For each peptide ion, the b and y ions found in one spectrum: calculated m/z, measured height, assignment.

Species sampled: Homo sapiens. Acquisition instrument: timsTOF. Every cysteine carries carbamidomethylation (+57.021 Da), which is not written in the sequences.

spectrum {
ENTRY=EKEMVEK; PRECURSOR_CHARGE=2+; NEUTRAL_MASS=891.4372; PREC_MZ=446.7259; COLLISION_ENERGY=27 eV
763.402 ... 42 "y6"
746.339 ... 58 "b6"
635.307 ... 52 "y5"
617.296 ... 94 "b5"
506.264 ... 59 "y4"
387.187 ... 100 "b3"
276.155 ... 81 "y2"
}

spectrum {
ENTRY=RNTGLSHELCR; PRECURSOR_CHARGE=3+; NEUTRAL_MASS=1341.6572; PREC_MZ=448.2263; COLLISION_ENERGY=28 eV
1186.563 ... 15 "y10"
914.451 ... 4 "y7"
801.367 ... 8 "y6"
714.335 ... 11 "y5"
629.337 ... 16 "b6"
577.276 ... 60 "y4"
542.305 ... 29 "b5"
448.234 ... 100 "y3"
448.223 ... 47 "b8++"
429.220 ... 25 "b4"
401.187 ... 41 "y6++"
383.701 ... 36 "b7++"
335.150 ... 21 "y2"
}

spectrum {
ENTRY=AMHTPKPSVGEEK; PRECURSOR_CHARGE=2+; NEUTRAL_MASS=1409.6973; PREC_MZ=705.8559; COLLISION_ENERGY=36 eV
1071.568 ... 17 "y10"
970.520 ... 47 "y9"
949.492 ... 22 "b9"
873.468 ... 41 "y8"
745.373 ... 100 "y7"
462.219 ... 84 "y4"
441.191 ... 45 "b4"
340.144 ... 73 "b3"
}

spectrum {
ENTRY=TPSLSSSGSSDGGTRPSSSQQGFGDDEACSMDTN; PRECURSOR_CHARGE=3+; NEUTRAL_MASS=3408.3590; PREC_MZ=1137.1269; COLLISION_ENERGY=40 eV
1531.123 ... 40 "b31++"
1242.031 ... 49 "b26++"
1184.518 ... 100 "b25++"
1098.494 ... 76 "b23++"
932.419 ... 38 "b20++"
798.276 ... 20 "y7"
689.316 ... 62 "b15++"
660.320 ... 50 "b7"
573.288 ... 51 "b6"
286.140 ... 52 "b3"
}